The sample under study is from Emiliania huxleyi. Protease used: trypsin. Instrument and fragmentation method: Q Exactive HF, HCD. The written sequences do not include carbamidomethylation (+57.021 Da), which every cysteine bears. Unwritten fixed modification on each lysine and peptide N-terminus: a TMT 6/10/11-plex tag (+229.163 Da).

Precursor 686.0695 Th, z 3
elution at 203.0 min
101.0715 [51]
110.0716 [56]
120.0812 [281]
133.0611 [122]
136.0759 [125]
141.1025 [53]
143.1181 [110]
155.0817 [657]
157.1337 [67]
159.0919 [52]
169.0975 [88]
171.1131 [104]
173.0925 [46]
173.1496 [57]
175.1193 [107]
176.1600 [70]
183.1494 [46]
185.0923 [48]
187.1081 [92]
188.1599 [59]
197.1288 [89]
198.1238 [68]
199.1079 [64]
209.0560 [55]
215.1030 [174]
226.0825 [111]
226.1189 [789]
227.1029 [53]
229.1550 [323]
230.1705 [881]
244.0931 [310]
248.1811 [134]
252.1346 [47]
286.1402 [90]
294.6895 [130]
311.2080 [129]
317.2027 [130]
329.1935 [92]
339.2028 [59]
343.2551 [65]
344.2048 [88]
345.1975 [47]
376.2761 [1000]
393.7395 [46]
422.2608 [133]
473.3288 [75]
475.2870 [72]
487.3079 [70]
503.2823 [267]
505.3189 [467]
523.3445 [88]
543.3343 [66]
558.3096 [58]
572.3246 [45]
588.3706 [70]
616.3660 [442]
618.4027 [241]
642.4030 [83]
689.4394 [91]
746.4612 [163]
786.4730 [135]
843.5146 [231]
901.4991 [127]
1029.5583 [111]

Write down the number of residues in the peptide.
A total of 15 residues.

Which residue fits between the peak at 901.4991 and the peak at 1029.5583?
For a gap of 128.0592, the match is glutamine (Q), with residue mass 128.0586.

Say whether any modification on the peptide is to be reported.
No.

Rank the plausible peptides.
SWIAVDQLAPGALEK
Assignment confidence: very strong

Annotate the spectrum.
376.2761 y1, 230.1705 whole tag, 226.1189 internal APG, 505.3189 y2, 616.3660 b3, 503.2823 b2, 618.4027 y3, 843.5146 y6, 746.4612 y5, 786.4730 b5, 422.2608 y6++, 317.2027 b1, 901.4991 b6, 1029.5583 b7, 689.4394 y4, 286.1402 internal AVD, 475.2870 a2, 487.3079 y2-H2O, 588.3706 a3, 339.2028 internal LAPG, 159.0919 immonium W, 101.0715 immonium Q

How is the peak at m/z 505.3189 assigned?
The peak at m/z 505.3189 belongs to y2, i.e. the last 2 residues (EK), charge 1+.